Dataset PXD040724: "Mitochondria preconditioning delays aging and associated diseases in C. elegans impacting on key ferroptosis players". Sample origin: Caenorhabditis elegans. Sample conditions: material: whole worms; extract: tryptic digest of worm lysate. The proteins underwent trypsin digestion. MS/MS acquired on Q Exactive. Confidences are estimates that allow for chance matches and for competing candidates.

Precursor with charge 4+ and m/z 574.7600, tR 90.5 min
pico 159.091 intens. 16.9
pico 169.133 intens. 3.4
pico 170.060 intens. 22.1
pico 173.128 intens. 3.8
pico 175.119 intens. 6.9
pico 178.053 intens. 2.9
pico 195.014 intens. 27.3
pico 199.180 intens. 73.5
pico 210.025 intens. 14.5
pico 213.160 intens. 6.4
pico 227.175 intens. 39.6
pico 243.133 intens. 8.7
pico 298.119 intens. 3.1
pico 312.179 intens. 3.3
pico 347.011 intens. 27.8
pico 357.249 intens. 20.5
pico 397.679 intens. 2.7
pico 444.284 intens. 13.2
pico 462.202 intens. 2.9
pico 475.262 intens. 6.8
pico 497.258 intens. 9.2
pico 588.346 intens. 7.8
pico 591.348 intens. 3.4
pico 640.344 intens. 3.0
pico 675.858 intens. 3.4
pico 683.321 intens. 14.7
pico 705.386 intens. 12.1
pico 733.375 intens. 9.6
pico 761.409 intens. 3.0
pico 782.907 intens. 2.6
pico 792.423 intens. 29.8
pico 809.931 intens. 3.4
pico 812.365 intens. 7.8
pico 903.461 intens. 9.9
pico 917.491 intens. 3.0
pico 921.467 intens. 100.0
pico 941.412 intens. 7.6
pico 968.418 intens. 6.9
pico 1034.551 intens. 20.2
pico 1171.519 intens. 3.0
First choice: WQFDIHTENLAEEGENAHR
P(correct): 90%
PTMs: none | Chemical formula: C99H142N30O34 | Cleavages seen: 7 of 18 | Source protein: Mitotic spindle assembly checkpoint protein MAD2A (mdf-2, Q9NGT3) | Location: 99-117 | Precursor neutral mass: 2295.011 Da | Order not fixed by the main ion series: W1-N9, L10-A11, G14-E15, N16-A17
Peak annotations: W immonium = 159.09 | y1 = 175.12 | b2-NH3 = 298.12 | y2 = 312.18 | y7-H2O^2 = 397.68 | y8-H2O^2 = 462.20 | y4 = 497.26 | y6 = 683.32 | y7 = 812.37 | y8 = 941.41 | b9 = 1171.52
Probable second peptide in the scan: LLESNFSPLK (2+, m/z 574.32): b2 = 227.18 | y3 = 357.25 | y4 = 444.28 | y5 = 591.35 | y7 = 792.42 | y8 = 921.47 | y9 = 1034.55